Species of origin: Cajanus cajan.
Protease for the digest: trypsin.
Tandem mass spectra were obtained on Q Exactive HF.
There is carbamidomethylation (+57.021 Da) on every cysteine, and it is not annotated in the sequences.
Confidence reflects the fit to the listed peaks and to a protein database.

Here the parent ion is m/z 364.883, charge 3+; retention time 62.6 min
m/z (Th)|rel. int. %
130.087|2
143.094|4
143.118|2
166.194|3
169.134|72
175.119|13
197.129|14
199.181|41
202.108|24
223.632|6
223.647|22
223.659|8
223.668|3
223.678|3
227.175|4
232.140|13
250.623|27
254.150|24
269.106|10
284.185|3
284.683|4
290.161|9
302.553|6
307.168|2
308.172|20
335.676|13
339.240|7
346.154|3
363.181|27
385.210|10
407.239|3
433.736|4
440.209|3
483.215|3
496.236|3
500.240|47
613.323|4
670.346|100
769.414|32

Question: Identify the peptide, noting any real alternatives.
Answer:
1. ILPVGIHMGR | 0.99

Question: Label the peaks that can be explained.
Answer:
670.346 → y6
169.134 → int PV-CO
500.240 → y4
199.181 → a2
769.414 → y7
363.181 → y3
250.623 → y4^2
254.150 → int PVG
308.172 → int GIH
197.129 → int PV
232.140 → y2
335.676 → y6^2
175.119 → y1
269.106 → int HM
385.210 → y7^2
613.323 → y5
433.736 → y8^2
227.175 → b2
483.215 → y4-NH3
346.154 → y3-NH3
407.239 → int VGIH
307.168 → y5^2